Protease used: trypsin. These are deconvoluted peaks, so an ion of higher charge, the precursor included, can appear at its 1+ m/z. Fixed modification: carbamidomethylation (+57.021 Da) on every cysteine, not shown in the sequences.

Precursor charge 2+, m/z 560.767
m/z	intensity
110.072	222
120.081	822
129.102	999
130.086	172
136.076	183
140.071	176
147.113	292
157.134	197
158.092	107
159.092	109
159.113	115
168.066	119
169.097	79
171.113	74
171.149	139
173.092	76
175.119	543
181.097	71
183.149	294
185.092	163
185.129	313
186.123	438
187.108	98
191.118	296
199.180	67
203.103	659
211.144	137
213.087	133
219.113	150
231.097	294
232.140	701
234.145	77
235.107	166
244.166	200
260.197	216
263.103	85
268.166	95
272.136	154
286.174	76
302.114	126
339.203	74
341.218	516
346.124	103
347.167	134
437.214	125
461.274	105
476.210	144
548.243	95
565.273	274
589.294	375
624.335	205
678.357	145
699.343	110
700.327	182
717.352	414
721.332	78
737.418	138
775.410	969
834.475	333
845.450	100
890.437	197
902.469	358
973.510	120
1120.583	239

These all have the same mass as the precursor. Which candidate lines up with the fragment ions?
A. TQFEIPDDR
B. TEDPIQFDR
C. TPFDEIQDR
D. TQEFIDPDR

The peptide is TEDPIQFDR (B). Matched b and y ions stand at 1 for A, 8 for B, 1 for C and 1 for D.

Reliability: very high, 99%
Fragment ions:
120.08 Imm-F
158.09 y(1)-17
175.12 y(1)
203.10 a(2)
213.09 b(2)-18
231.10 b(2)
272.14 y(2)-18
339.20 PIQ internal
346.12 b(3)
437.21 y(3)
548.24 y(4)-17
565.27 y(4)
678.36 y(5)
775.41 y(6)
890.44 y(7)